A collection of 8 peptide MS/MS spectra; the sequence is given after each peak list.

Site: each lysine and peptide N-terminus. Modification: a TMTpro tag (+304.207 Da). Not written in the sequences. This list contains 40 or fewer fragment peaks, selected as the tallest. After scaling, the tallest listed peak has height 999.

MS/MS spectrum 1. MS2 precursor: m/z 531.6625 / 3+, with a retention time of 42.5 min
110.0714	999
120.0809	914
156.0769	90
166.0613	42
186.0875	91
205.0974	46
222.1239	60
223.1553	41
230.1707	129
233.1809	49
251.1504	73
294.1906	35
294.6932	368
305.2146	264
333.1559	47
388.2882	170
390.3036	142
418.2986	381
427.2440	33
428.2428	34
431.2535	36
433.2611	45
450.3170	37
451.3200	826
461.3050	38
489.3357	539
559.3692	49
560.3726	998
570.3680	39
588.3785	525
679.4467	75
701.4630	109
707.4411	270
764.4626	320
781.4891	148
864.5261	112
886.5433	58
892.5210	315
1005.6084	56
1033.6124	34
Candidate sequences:
  LAAFGQLHK (99%)
Fragment ions: immonium H = 110.0714, immonium F = 120.0809, int(GQ) = 186.0875, int(FG) = 205.0974, int(LH-CO) = 223.1553, int(LH) = 251.1504, y2^2 = 294.6932, tag ion = 305.2146, int(FGQ) = 333.1559, a1 = 390.3036, b1 = 418.2986, y1 = 451.3200, b2 = 489.3357, b3 = 560.3726, y2-H2O = 570.3680, y2 = 588.3785, a4 = 679.4467, y3 = 701.4630, b4 = 707.4411, b5 = 764.4626, a6 = 864.5261, y5 = 886.5433, b6 = 892.5210, b7 = 1005.6084, y6 = 1033.6124

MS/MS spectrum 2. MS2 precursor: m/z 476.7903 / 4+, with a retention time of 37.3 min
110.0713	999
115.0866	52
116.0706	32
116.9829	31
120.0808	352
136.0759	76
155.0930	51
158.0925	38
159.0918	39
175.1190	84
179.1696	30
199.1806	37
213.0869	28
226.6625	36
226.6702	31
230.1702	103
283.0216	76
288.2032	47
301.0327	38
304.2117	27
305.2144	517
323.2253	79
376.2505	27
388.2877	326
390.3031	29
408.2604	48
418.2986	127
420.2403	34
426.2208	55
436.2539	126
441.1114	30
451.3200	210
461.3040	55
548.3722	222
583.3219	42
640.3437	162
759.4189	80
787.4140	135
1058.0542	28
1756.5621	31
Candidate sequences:
  MFGFHKPK (99%)
Fragment ions: immonium H = 110.0713, immonium F = 120.0808, tag ion = 305.2144, a1 = 408.2604, b1 = 436.2539, y1 = 451.3200, y2 = 548.3722, b2 = 583.3219, b3 = 640.3437, a4 = 759.4189, b4 = 787.4140

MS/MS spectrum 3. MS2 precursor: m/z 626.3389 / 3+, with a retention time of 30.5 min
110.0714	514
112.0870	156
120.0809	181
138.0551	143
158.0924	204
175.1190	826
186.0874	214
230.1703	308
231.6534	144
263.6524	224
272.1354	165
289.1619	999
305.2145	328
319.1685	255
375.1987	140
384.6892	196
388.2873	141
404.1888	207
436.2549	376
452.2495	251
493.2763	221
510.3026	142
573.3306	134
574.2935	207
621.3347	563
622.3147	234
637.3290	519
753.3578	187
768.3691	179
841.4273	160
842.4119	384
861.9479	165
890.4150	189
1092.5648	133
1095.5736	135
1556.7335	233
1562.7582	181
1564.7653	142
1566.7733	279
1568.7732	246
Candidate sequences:
  MQETFKEAER (90%)
Fragment ions: immonium R-NH3 = 112.0870, immonium F = 120.0809, y1-NH3 = 158.0924, y1 = 175.1190, tag ion = 305.2145, y3 = 375.1987, b1 = 436.2549

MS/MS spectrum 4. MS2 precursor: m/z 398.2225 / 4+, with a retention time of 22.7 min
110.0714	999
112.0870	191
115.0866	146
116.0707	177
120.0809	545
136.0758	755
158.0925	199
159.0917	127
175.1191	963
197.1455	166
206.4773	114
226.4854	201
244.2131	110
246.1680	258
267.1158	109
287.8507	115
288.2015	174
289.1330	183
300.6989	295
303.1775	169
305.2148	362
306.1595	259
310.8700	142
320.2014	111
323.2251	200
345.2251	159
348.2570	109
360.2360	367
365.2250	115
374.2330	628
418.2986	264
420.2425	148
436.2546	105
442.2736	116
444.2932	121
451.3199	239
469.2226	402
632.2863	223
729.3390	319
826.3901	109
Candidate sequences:
  RRFPPYYMR (99%)
Fragment ions: immonium R-NH3 = 112.0870, immonium F = 120.0809, immonium Y = 136.0758, y1-NH3 = 158.0925, y1 = 175.1191, b2^3 = 206.4773, b4^3 = 287.8507, y2-NH3 = 289.1330, b2-NH3^2 = 300.6989, tag ion = 305.2148, y2 = 306.1595, b5^3 = 320.2014, b3-NH3^2 = 374.2330, y3 = 469.2226, y4 = 632.2863, y5 = 729.3390, y6 = 826.3901

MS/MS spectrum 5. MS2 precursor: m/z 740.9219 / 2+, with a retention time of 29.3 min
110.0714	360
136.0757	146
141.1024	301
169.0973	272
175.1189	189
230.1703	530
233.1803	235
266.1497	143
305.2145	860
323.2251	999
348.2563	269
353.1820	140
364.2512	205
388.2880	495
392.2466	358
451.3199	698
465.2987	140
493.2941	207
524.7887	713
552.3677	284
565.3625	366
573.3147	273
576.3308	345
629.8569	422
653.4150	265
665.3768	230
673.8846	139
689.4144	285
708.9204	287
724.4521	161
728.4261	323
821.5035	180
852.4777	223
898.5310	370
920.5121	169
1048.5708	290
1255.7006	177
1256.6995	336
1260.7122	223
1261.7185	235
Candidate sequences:
  STM[+15.9949]LYNK (99%)
Fragment ions: immonium Y = 136.0757, tag ion = 305.2145, a1 = 364.2512, b1 = 392.2466, y1 = 451.3199, a2 = 465.2987, b2 = 493.2941, y2 = 565.3625, b3-CH4SO = 576.3308, b4-CH4SO = 689.4144, precursor-CH4SO^2 = 708.9204, y3 = 728.4261, b5-CH4SO = 852.4777

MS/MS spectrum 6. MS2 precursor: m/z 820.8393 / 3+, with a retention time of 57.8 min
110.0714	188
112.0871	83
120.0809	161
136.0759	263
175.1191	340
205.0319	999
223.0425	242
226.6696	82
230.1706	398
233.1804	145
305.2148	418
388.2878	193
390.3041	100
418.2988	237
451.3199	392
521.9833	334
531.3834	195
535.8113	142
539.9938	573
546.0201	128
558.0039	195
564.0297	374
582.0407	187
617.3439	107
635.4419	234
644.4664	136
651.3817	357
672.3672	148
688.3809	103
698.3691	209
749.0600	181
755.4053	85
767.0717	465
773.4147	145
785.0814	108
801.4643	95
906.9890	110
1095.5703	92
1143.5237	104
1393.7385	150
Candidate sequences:
  LLIQQNKNVIAPLMTR (90%)
Fragment ions: immonium R-NH3 = 112.0871, y1 = 175.1191, tag ion = 305.2148, a1 = 390.3041, b1 = 418.2988, b2 = 531.3834, y5 = 617.3439, b3 = 644.4664, y6 = 688.3809, y7 = 801.4643

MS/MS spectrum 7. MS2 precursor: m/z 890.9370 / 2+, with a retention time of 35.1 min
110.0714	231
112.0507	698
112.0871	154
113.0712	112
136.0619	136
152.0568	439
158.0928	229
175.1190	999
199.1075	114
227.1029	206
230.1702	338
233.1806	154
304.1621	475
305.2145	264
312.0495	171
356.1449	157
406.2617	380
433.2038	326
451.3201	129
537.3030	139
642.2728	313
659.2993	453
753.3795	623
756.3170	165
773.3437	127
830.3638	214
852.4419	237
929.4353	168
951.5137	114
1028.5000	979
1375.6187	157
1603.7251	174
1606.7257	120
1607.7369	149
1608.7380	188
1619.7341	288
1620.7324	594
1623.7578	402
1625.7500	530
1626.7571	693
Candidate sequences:
  TMTDVVGNPEEER (99%)
Fragment ions: immonium R-NH3 = 112.0871, y1-NH3 = 158.0928, y1 = 175.1190, int(PE-CO) = 199.1075, int(PE) = 227.1029, y2 = 304.1621, tag ion = 305.2145, int(PEE) = 356.1449, b1 = 406.2617, y3 = 433.2038, b2 = 537.3030, y5-NH3 = 642.2728, y5 = 659.2993, b4 = 753.3795, y6-NH3 = 756.3170, y6 = 773.3437, y7 = 830.3638, b5 = 852.4419, y8 = 929.4353, b6 = 951.5137, y9 = 1028.5000, y12 = 1375.6187

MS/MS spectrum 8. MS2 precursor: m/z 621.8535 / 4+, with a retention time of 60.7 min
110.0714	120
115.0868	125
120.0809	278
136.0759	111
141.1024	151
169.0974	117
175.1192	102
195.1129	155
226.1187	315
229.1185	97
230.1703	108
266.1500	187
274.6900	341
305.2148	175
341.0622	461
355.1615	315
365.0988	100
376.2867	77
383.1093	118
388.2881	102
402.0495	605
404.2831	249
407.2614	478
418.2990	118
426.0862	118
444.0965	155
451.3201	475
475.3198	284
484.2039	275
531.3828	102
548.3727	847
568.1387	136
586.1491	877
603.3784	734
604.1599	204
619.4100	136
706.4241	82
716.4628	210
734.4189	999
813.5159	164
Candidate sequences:
  VAQMPQEEVELLPPAPK (99%)
Fragment ions: int(PA-CO) = 141.1024, int(PA) = 169.0974, int(PP) = 195.1129, int(PQ) = 226.1187, int(EV) = 229.1185, int(PPA) = 266.1500, y2^2 = 274.6900, tag ion = 305.2148, int(PQE) = 355.1615, a1 = 376.2867, b1 = 404.2831, y5^2 = 407.2614, y1 = 451.3201, b2 = 475.3198, int(PQEE) = 484.2039, y2 = 548.3727, b3 = 603.3784, y3 = 619.4100, a4 = 706.4241, y4 = 716.4628, b4 = 734.4189, y5 = 813.5159

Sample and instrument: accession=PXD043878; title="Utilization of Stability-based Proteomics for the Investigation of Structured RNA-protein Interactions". Taxon: Homo sapiens. Digested with trypsin. MS2 spectra: HCD, acquired on Orbitrap Exploris 480.